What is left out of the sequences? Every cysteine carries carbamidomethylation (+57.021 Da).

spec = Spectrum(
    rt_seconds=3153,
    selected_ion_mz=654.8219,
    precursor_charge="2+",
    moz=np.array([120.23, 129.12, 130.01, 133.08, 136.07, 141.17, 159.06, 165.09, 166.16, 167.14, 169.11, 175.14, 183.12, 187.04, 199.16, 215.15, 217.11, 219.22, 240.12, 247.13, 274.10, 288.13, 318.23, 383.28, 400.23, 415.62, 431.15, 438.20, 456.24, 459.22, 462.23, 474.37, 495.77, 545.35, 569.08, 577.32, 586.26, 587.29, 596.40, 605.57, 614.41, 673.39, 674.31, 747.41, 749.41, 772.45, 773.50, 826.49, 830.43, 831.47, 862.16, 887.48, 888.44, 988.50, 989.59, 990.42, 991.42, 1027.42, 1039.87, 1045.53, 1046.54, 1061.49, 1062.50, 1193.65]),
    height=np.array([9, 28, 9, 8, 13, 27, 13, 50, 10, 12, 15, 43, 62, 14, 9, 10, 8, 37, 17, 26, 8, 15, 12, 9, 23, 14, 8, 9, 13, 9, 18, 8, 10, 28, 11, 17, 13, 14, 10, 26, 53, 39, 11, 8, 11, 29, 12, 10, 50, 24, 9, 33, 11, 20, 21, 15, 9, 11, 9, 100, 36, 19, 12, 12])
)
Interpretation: FVACPFGEPGAR as its M+1 isotope
Confidence in the match: favoured, 80%
Alternatives: VFTMDTEPGRR, outside chance, 15%
Another sequence also explains some of the peaks.
Measured neutral mass: 1307.629 Da (M+1 peak)
Fragment assignments for the first candidate:
y8	830.43
y1	175.14
a2	219.22
b2	247.13
y8 isotope	831.47
y4	400.23
y10	1061.49
y9	990.42
y6	586.26
b3	318.23
y9++	495.77
y9 isotope	991.42

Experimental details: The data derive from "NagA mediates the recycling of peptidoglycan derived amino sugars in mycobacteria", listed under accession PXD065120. Sample organism: Mycolicibacterium smegmatis. Recorded for this sample: material: whole cells; medium: Middlebrook 7H9; time: mid-exponential phase (OD600 0.8); genotype: wild type. Digestion was done with trypsin. Acquisition was done on Orbitrap Fusion. Fragment tolerance: 0.5 m/z.